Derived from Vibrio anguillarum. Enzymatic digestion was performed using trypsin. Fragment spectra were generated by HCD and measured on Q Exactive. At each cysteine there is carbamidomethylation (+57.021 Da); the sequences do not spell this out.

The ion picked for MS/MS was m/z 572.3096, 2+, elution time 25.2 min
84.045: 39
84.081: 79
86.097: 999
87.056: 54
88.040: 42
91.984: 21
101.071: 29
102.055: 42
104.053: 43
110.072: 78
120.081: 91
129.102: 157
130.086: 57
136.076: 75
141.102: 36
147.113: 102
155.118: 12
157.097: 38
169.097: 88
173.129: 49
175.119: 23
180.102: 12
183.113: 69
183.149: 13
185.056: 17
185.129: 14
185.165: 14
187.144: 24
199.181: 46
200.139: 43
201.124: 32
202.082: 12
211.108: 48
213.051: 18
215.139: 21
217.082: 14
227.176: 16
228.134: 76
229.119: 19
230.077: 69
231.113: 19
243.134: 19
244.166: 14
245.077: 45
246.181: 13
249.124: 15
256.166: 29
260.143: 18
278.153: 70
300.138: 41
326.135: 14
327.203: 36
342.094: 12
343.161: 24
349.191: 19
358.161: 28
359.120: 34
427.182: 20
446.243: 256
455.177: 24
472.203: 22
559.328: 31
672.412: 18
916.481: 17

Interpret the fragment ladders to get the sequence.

The precursor at m/z 572.3096 with charge 2+ has a neutral mass of 1142.605 Da.

From a start of water plus a proton (19.018), the y ions read from the C-terminal end:
y1 147.113: +128.095 = K
y2 278.153: +131.040 = M
y3 349.191: +71.038 = A
y4 446.243: +97.052 = P
y5 559.328: +113.085 = L/I
y6 672.412: +113.084 = L/I
y8 916.481: +244.069 = a gap that could be D + E, or M(+15.99) + P
From the last y ion to the whole peptide (MH+): 227.13 = a gap that could be A + R, or L/I + N, or Q + V

Beginning at a proton (1.007), read the b ions from the N-terminus:
b2 228.134: +227.127 = a gap that could be A + R, or L/I + N, or Q + V
b3 343.161: +115.027 = D
b4 472.203: +129.042 = E

Putting the steps together: {227.127}DELLPAMK. This is not a full sequence. L is written for L/I.

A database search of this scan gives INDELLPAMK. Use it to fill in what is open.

227.127 = IN (calculated 227.127)
Whole peptide: calculated 1142.601 Da, measured 1142.605.

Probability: 99%
Explained peaks:
| m/z | ion |
|---|---|
| 147.113 | y1 |
| 278.153 | y2 |
| 349.191 | y3 |
| 446.243 | y4 |
| 559.328 | y5 |
| 672.412 | y6 |
| 916.481 | y8 |
| 228.134 | b2 |
| 343.161 | b3 |
| 472.203 | b4 |
| 129.102 | y1-H2O |
| 130.086 | y1-NH3 |
| 260.143 | y2-H2O |
| 211.108 | b2-NH3 |
| 326.135 | b3-NH3 |
| 455.177 | b4-NH3 |
| 200.139 | a2 |
| 141.102 | PA-CO internal |
| 169.097 | PA internal |
| 199.181 | LL-CO internal |
| 202.082 | ND-CO internal |
| 215.139 | EL-CO internal |
| 217.082 | DE-CO internal |
| 227.176 | LL internal |
| 230.077 | ND internal |
| 243.134 | EL internal |
| 245.077 | DE internal |
| 300.138 | PAM internal |
| 358.161 | DEL internal |
| 359.120 | NDE internal |
| 84.045 | immonium E-H2O |
| 84.081 | immonium K-NH3 |
| 86.097 | immonium L/I |
| 87.056 | immonium N |
| 88.040 | immonium D |
| 102.055 | immonium E |
| 104.053 | immonium M |